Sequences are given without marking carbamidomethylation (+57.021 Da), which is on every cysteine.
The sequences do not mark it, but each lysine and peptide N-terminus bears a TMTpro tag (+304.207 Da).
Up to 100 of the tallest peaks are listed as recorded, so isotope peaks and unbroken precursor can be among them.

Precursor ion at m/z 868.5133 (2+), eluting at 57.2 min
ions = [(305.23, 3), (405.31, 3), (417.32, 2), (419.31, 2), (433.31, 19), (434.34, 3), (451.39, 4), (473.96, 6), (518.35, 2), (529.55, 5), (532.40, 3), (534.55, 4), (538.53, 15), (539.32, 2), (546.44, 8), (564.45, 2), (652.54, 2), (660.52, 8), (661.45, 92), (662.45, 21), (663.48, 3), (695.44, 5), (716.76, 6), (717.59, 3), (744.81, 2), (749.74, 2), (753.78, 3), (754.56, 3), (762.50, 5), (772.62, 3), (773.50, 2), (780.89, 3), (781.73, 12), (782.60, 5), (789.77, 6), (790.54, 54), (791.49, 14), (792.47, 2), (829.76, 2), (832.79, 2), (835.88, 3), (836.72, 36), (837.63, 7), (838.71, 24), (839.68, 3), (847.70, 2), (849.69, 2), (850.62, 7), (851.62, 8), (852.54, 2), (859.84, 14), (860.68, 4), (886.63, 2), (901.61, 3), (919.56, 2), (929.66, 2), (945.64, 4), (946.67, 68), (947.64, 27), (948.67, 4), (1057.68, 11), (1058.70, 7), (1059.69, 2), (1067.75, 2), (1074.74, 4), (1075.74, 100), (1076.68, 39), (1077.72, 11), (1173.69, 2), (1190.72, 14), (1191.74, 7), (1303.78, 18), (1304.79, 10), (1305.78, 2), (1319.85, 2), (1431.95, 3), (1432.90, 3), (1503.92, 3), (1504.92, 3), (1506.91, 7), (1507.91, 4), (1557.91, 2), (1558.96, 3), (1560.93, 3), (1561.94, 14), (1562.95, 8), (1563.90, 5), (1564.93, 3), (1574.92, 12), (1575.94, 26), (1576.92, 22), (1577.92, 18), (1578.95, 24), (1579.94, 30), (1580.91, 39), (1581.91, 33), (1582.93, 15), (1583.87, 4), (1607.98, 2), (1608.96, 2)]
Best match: QLDEPKLER 99%
Formula: C64[13C]14H132N16[15N]4O23; Explained intensity: 55%; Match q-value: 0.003; Protein match: Eukaryotic translation initiation factor 4B (EIF4B, P23588); Location: 390-398; Protein's organism: Homo sapiens; Precursor neutral mass: 1735.012 Da; Order not shown by the fragments: P5-K6
Assigned peaks: 405.31: a1, 417.32: y3, 433.31: b1, 434.34: b1 13C, 473.96: y5^2+, 518.35: a2, 538.53: y6^2+, 546.44: b2, 661.45: b3, 662.45: b3 13C, 762.50: a4, 781.73: b8^2+, 790.54: b4, 791.49: b4 13C, 859.84: parent-18^2+, 929.66: y5-17, 946.67: y5, 947.64: y5 13C, 1057.68: y6-18, 1075.74: y6, 1076.68: y6 13C, 1173.69: y7-17, 1190.72: y7, 1191.74: y7 13C, 1303.78: y8, 1304.79: y8 13C, 1319.85: b6, 1432.90: b7, 1561.94: b8, 1562.95: b8 13C

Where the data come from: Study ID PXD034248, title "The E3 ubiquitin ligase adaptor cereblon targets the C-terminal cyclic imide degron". Sampled organism(s): Homo sapiens. Proteolysis: trypsin. Fragmentation: CID. Fragment masses are of low resolution, good to about 0.5 m/z.